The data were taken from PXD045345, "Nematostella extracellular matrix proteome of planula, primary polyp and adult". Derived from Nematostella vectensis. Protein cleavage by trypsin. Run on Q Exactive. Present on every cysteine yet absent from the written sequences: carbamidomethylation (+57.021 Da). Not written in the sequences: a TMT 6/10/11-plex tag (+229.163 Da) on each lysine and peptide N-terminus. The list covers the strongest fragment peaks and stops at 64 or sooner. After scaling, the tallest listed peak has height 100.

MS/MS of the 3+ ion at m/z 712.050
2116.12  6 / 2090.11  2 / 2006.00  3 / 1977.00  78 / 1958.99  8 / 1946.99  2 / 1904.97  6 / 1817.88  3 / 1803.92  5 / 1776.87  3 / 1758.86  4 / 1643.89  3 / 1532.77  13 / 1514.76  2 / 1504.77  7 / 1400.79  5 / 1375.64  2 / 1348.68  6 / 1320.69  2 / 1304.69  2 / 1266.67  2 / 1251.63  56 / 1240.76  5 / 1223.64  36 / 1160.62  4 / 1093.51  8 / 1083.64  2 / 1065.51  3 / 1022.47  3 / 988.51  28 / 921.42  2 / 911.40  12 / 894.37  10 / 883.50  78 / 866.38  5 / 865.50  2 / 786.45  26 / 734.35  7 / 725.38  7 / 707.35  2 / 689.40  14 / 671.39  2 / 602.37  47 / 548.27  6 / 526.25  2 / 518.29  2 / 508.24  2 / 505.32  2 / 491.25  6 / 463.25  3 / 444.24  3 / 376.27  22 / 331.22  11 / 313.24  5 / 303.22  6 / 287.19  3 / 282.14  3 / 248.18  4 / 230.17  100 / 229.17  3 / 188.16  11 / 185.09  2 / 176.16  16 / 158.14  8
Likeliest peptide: TCGWCKPPSPEK
Assignment confidence: 99%
Modified residues: only the fixed ones; Calculated monoisotopic mass: 2133.1320 Da; Explained intensity: 67%; Bond coverage: 11 of 11; Measured neutral mass: 2133.128 Da; Order not fixed by the main ion series: none
Peak annotations: 376.27 -> y1; 505.32 -> y2; 602.37 -> y3; 689.40 -> y4; 786.45 -> y5; 883.50 -> y6; 1240.76 -> y7; 1400.79 -> y8; 1643.89 -> y10; 1803.92 -> y11; 331.22 -> b1; 491.25 -> b2; 548.27 -> b3; 734.35 -> b4; 894.37 -> b5; 1251.63 -> b6; 1348.68 -> b7; 1532.77 -> b9; 1758.86 -> b11; 671.39 -> y4-18; 865.50 -> y6-18; 1514.76 -> b9-18; 303.22 -> a1; 463.25 -> a2; 866.38 -> a5; 1223.64 -> a6; 1320.69 -> a7; 1504.77 -> a9; 185.09 -> internal PS; 282.14 -> internal PPS; 508.24 -> internal PPSPE; 518.29 -> internal CK; 230.17 -> whole tag